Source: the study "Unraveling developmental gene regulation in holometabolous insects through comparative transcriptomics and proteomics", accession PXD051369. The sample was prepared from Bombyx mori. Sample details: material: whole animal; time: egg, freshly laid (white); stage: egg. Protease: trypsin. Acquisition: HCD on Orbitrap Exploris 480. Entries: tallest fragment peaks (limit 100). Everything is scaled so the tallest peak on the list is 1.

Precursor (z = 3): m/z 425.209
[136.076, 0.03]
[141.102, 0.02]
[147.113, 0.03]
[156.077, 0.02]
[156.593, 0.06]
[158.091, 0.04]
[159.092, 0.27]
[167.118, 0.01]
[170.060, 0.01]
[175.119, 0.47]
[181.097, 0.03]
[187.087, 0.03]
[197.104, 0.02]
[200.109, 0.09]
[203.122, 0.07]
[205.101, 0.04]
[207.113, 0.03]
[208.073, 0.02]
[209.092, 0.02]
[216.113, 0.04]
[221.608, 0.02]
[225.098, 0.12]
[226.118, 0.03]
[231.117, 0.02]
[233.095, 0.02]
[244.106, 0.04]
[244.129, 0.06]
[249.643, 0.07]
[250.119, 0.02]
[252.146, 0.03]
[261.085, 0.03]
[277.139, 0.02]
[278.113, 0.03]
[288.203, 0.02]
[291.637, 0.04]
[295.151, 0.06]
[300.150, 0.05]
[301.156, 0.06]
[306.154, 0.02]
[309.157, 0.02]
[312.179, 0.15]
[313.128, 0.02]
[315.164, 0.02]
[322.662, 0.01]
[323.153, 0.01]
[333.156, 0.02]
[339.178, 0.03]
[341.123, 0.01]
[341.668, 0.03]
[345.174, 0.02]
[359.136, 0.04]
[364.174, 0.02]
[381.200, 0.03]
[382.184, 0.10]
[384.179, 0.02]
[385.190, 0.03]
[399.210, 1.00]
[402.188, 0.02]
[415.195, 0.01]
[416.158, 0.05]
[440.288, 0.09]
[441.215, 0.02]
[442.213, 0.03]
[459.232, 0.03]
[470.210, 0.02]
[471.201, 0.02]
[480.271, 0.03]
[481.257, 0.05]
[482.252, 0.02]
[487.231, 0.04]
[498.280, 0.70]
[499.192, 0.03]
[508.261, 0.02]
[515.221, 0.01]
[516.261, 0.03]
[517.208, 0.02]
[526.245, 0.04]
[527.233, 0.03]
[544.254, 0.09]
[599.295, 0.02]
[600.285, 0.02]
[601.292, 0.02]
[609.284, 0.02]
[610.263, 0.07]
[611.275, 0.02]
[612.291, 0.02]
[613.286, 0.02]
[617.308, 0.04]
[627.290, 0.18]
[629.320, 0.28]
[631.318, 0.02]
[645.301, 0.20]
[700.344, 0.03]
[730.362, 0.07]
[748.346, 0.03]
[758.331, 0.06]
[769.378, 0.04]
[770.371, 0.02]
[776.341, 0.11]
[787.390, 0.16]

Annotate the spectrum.
y1+ +R 175.119, y2+ +H 312.179, y2++ 156.593, y3+ +S 399.210, y3++ 200.109, y4+ +V 498.280, y4++ 249.643, y5+ +M 629.320, y5++ 315.164, y6+ +T 730.362, y7+ +G 787.390, b2+ +KN[Deamidated] 244.129, b4+ +GW 487.231, b5+ +G 544.254, b6+ +T 645.301, b6++ 323.153, b7+ +M 776.341, y1-NH3+ 158.091, y2-NH3+ 295.151, y3-H2O+ 381.200, y3-NH3+ 382.184, y4-H2O+ 480.271, y4-NH3+ 481.257, y5-NH3+ 612.291, y7-H2O+ 769.378, y7-H2O++ 385.190, b2-H2O+ 226.118, b5-H2O+ 526.245, b6-H2O+ 627.290, b7-H2O+ 758.331, a4+ 459.232, a5+ 516.261, a6+ 617.308, a7+ 748.346, int(SH-CO) 197.104, int(MV-CO) 203.122, int(TM-CO) 205.101, int(GW-CO) 216.113, int(SH) 225.098, int(MV) 231.117, int(TM) 233.095, int(GW) 244.106, int(N[Deamidated]GW) 359.136, int(N[Deamidated]GWG) 416.158, imm(W) 159.092

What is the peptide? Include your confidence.
KN[Deamidated]GWGTMVSHR - near certain

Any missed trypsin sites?
Cleavage was missed after K1, for a total of 1.

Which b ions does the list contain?
b2, b4, b5, b6 and b7.

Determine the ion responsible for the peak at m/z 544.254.
m/z 544.254 is due to b5+, that is, the first 5 residues (KNGWG), charge 1+.

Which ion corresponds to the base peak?
The annotation at m/z 399.210 is y3+, which stands for the last 3 residues (SHR), charge 1+.